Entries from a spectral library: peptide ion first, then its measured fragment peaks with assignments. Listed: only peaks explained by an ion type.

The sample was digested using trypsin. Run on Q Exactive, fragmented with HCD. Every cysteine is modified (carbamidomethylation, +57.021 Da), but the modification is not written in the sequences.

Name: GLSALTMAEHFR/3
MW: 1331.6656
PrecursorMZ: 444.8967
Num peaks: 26
104.053 9 immonium M
120.081 11 immonium F
131.082 16 internal SA-28
143.118 100 a2
157.134 8 internal AL-28
159.077 17 internal SA
171.113 27 b2
175.119 11 y1
185.129 5 internal AL
187.144 5 internal LT-28
201.123 5 internal LS
215.139 8 internal LT
240.134 7 b3-18
272.161 8 internal LSA
322.188 8 y2
373.208 6 internal SALT
395.687 9 y6^2
438.893 4 p-18^3
459.247 13 y3
502.753 18 y8^2
581.788 10 y10^2
588.289 14 y4
659.326 33 y5
790.367 27 y6
891.413 32 y7
1004.491 6 y8
Estimated probability: 0.99